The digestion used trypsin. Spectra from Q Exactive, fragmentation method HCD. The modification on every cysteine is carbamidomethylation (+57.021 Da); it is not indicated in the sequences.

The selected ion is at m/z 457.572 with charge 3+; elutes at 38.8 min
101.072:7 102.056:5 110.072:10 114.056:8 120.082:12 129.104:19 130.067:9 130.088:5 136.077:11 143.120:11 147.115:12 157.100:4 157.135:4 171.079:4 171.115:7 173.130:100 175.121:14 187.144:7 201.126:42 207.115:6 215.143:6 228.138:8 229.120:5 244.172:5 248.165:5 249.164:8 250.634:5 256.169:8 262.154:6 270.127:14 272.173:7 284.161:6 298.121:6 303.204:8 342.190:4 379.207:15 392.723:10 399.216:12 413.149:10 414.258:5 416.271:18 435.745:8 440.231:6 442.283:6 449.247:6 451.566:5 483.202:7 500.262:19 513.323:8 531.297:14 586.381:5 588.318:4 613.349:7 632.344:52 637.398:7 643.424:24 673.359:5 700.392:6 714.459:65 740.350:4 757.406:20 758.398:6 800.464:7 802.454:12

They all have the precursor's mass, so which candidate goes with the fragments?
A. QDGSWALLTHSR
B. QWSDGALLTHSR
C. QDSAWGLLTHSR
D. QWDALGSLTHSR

Choose D, QWDALGSLTHSR. Matching b and y ions: 6 for A, 6 for B, 6 for C and 9 for D.

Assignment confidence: 99%
Peaks accounted for: y1 175.121; y2 262.154; y3 399.216; y4 500.262; y4^2+ 250.634; y5 613.349; y6 700.392; y7 757.406; y7^2+ 379.207; y8^2+ 435.745; b2-17 298.121; b3-17 413.149; b4-18 483.202; b7-18 740.350; a1 101.072; parent-18^3+ 451.566; Imm-H 110.072